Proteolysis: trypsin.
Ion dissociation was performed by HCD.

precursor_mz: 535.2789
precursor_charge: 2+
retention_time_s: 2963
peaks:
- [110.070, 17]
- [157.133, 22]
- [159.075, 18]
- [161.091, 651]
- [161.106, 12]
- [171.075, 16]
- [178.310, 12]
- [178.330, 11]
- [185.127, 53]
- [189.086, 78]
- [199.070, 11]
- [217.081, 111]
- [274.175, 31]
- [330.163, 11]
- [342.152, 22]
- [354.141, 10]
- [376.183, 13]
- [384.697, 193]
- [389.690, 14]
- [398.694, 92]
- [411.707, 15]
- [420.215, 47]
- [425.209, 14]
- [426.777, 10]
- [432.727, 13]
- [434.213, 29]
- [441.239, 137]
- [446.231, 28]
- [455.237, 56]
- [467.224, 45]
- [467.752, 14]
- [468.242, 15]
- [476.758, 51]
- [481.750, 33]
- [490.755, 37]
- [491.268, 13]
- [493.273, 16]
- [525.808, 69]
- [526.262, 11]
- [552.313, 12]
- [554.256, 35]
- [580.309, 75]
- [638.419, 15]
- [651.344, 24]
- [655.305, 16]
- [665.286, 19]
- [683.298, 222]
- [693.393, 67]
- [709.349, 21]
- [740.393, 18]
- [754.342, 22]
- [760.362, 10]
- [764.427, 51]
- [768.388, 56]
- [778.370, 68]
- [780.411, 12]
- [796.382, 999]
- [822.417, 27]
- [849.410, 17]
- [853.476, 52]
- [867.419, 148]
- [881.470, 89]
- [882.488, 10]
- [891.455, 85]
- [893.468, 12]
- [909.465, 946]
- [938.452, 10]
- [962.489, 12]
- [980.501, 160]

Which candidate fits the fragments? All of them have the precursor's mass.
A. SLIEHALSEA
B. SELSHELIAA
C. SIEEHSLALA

Candidate B. The number of matched b and y ions is 5 for A, 15 for B and 11 for C.

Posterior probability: 0.98
Annotation:
m/z 110.070: immonium H
m/z 157.133: internal-IA-28
m/z 161.091: y2
m/z 185.127: internal-IA
m/z 189.086: a2
m/z 199.070: b2-18
m/z 217.081: b2
m/z 274.175: y3
m/z 330.163: b3
m/z 342.152: b6(2+)
m/z 354.141: internal-SHE
m/z 389.690: b7-18(2+)
m/z 398.694: b7(2+)
m/z 446.231: b8-18(2+)
m/z 455.237: b8(2+)
m/z 467.224: internal-ELSH
m/z 481.750: b9-18(2+)
m/z 490.755: b9(2+)
m/z 493.273: internal-HELI
m/z 526.262: a5
m/z 554.256: b5
m/z 655.305: a6
m/z 665.286: b6-18
m/z 683.298: b6
m/z 740.393: y7
m/z 768.388: a7
m/z 778.370: b7-18
m/z 796.382: b7
m/z 853.476: y8
m/z 881.470: a8
m/z 891.455: b8-18
m/z 909.465: b8
m/z 962.489: b9-18
m/z 980.501: b9